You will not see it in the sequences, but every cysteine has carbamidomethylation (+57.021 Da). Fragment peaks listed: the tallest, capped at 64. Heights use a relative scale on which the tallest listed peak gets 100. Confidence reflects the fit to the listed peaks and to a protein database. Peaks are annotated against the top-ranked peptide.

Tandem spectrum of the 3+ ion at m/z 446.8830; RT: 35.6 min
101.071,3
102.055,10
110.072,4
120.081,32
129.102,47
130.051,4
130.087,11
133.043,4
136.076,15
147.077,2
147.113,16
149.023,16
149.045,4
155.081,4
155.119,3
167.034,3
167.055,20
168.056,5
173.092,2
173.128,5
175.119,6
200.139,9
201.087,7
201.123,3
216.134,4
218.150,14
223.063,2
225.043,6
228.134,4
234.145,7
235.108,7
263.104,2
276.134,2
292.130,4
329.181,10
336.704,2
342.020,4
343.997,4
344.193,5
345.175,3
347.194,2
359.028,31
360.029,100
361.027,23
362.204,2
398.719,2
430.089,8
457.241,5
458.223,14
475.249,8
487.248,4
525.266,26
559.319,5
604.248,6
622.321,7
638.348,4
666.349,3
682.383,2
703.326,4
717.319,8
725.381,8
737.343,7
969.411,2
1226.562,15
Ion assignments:
  129.10 y1-H2O
  120.08 immonium F
  147.11 y1
  218.15 y2
  458.22 y4-NH3
  130.09 y1-NH3
  102.06 immonium E
  329.18 y3-H2O
  200.14 y2-H2O
  475.25 y4
  717.32 b6
  622.32 y5
  737.34 y6
  457.24 y4-H2O
  133.04 immonium C(cam)
  101.07 immonium Q
  201.12 y2-NH3
  347.19 y3
Sequence: IKEACDFQEAK - 99%
Molecular formula: C57H91N15O20S
Theoretical neutral mass: 1337.6286 Da
Share of listed intensity explained: 34%
Backbone bonds with an ion: 6 of 10
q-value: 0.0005
Probable second peptide in the scan: SKAEAESLYQSK (3+, m/z 447.56): b2 216.13, y2 234.15, y3 362.20, b5 487.25, y4 525.27, y5 638.35, b7 703.33, y6 725.38

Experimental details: Sample from Drosophila melanogaster. Experimental condition: strain: w1118; material: sperm from seminal vesicles; time: 7 days old; medium: cornmeal medium. Digested with trypsin. What were the spectra measured on? Q Exactive.